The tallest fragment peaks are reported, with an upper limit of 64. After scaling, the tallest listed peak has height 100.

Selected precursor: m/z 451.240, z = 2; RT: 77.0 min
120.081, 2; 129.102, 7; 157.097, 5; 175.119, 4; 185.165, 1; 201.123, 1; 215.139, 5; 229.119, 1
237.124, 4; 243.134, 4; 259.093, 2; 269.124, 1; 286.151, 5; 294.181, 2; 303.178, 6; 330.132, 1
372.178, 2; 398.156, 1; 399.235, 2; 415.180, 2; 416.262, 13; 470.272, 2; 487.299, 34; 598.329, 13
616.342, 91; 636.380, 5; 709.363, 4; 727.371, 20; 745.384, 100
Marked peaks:
175.119	y1 +R
303.178	y2 +Q
416.262	y3 +L
487.299	y4 +A
616.342	y5 +E
745.384	y6 +E
157.097	b1 +[Carbamyl]-L
415.180	b3 +EE
286.151	y2-NH3
399.235	y3-NH3
470.272	y4-NH3
598.329	y5-H2O
129.102	a1
259.093	internal EE
330.132	internal EEA
Likeliest peptide: [Carbamyl]-LEEALQR
How sure: probable
Modified residues: carbamylation on the N-terminus
Formula: C37H64N12O14
Theoretical neutral mass: 900.4665 Da
Backbone bonds with an ion: 6 of 6

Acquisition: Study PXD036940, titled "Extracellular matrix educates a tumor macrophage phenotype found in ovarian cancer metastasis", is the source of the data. Material from Homo sapiens was analysed. The sample: clinical group: ovarian cancer metastasis; extract: ECM enrichment, urea solubilization, trypsin digest. The peptides come from proteins digested with trypsin. The data come from Q Exactive.